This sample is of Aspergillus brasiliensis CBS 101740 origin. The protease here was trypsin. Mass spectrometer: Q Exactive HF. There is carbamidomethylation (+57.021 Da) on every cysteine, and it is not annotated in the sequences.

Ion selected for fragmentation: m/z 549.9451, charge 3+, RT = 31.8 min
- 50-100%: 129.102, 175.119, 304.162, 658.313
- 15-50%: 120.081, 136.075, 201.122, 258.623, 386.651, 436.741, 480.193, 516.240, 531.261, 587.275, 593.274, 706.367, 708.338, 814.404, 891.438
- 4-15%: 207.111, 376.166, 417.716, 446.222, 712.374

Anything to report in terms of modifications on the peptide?
No reportable modification.

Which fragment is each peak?
y1 175.119, y2 304.162, y4 516.240, y4^2 258.623, y5 587.275, y6 658.313, y8 814.404, b4 480.193, b5 593.274, b6 706.367, b7^2 417.716, b8 891.438, b8^2 446.222

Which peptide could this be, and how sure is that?
NNHNILQGVAAPDER
Match probability: 99%
Alternative assignments: none